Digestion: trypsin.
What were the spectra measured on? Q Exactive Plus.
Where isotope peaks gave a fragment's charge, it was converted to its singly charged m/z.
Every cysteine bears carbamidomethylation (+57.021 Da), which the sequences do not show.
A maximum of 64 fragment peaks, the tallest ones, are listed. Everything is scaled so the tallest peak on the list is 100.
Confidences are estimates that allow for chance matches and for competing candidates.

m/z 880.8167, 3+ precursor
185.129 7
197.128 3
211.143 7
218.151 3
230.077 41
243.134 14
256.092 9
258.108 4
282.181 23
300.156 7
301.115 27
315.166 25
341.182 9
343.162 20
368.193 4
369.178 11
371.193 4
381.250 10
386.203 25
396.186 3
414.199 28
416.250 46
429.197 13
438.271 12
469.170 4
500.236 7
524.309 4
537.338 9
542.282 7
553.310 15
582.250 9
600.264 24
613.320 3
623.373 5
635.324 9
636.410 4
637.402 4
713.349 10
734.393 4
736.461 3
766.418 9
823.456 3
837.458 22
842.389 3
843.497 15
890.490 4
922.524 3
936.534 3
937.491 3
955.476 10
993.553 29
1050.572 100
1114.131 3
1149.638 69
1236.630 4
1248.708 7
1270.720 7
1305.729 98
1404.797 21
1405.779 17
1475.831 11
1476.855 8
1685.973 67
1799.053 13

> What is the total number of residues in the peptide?
28 residues in total.

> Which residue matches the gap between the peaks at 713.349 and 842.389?
Spacing 129.040 -> glutamate (E), residue mass 129.043.

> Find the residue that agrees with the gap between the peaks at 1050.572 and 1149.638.
Delta = 99.066; match: valine (V) (residue mass 99.068).

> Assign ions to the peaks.
y2 = 218.15 | y4 = 416.25 | y5 = 553.31 | y7 = 766.42 | y8 = 837.46 | y9 = 936.53 | y10 = 993.55 | y11 = 1050.57 | y12 = 1149.64 | y13 = 1248.71 | y14 = 1305.73 | y15 = 1404.80 | y16 = 1475.83 | y18 = 1685.97 | y18²⁺ = 843.50 | y19 = 1799.05 | y23²⁺ = 1114.13 | b3 = 230.08 | b4 = 343.16 | b5 = 414.20 | b7 = 600.26 | b8 = 713.35 | b9 = 842.39 | b10 = 955.48 | b5-H2O = 396.19 | b7-H2O = 582.25 | a4 = 315.17 | a5 = 386.20 | internal LA = 185.13 | internal LP = 211.14 | internal EI = 243.13 | internal AGE = 258.11 | internal PLA = 282.18 | internal DLA = 300.16 | internal LAGE = 371.19 | internal PLAV = 381.25 | internal GEIE = 429.20 | internal PLAVG = 438.27 | internal PLAVGV = 537.34

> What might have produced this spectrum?
GGDLAGEIELPLAVGVVGGVANVHPTAK
ID confidence: confident

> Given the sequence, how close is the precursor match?
Calculated m/z 880.8167 implies an error of 0.0 ppm.

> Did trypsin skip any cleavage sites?
No.

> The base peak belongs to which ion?
m/z 1050.572: y11, the last 11 residues (GGVANVHPTAK), charge 1+.